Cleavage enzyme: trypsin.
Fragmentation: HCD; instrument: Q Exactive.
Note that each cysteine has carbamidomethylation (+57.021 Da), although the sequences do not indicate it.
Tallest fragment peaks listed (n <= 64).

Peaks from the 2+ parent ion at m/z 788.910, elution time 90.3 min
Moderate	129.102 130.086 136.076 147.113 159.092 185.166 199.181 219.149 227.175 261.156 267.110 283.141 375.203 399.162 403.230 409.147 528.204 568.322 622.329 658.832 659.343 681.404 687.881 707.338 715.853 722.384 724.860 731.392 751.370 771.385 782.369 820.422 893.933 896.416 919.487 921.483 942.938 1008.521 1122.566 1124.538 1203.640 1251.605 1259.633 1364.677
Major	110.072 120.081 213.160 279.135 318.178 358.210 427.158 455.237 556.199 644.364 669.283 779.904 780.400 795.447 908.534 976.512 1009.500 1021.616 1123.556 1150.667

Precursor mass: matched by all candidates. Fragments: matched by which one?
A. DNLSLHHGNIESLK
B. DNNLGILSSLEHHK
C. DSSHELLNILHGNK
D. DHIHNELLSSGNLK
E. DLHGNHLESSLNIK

(C)
b and y ions matched: 3 for A, 3 for B, 22 for C, 3 for D and 3 for E.

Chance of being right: 0.99
Matched peaks:
110.07	immonium H
129.10	y1-H2O
130.09	y1-NH3
147.11	y1
199.18	internal LL-CO
227.18	internal LL
261.16	y2
267.11	internal HE
318.18	y3
399.16	a4
409.15	b4-H2O
427.16	b4
455.24	y4
528.20	a5
556.20	b5
568.32	y5
644.36	y11(2+)
658.83	b12(2+)
669.28	b6
681.40	y6
687.88	y12(2+)
707.34	b13-NH3(2+)
715.85	b13(2+)
722.38	y13-H2O(2+)
731.39	y13(2+)
779.90	parent-H2O(2+)
780.40	parent-NH3(2+)
782.37	b7
795.45	y7
896.42	b8
908.53	y8
1009.50	b9
1021.62	y9
1150.67	y10
1259.63	b11